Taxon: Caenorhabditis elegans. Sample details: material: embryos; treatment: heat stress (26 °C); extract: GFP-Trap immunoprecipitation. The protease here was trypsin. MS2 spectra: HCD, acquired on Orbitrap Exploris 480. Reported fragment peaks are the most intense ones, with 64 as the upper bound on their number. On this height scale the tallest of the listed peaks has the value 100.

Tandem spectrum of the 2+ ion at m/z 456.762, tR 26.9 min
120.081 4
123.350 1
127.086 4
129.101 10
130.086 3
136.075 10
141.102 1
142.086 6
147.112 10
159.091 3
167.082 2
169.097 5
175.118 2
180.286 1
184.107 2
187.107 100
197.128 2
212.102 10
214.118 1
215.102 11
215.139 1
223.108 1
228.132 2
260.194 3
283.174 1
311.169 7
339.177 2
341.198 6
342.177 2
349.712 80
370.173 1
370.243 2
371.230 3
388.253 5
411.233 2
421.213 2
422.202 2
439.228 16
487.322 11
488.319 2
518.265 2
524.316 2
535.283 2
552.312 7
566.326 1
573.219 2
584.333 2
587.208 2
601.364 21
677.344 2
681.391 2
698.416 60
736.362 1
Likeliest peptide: DVPNVQIK
Confidence: 0.99
Next best: none close
Mods: none
Calculated mass: 911.5076 Da
Matched intensity: 85%
From protein: Phosphoacetylglucosamine mutase (pgm-3, Q19680)
Position in protein: 462-469
Taxon: Caenorhabditis elegans
Order taken from the database: D1-V2
Fragment assignments: y1-H2O at 129.101; y1-NH3 at 130.086; y1 at 147.112; internal PN-CO at 184.107; a2 at 187.107; internal VP at 197.128; internal PN at 212.102; internal NV at 214.118; b2 at 215.102; internal VQ at 228.132; y2 at 260.194; internal VPN at 311.169; y6-NH3^2 at 341.198; internal NVQ at 342.177; y6^2 at 349.712; y3-H2O at 370.243; y3-NH3 at 371.230; y3 at 388.253; internal PNVQ at 439.228; y4 at 487.322; internal PNVQI at 552.312; y5-NH3 at 584.333; y5 at 601.364; y6-NH3 at 681.391; y6 at 698.416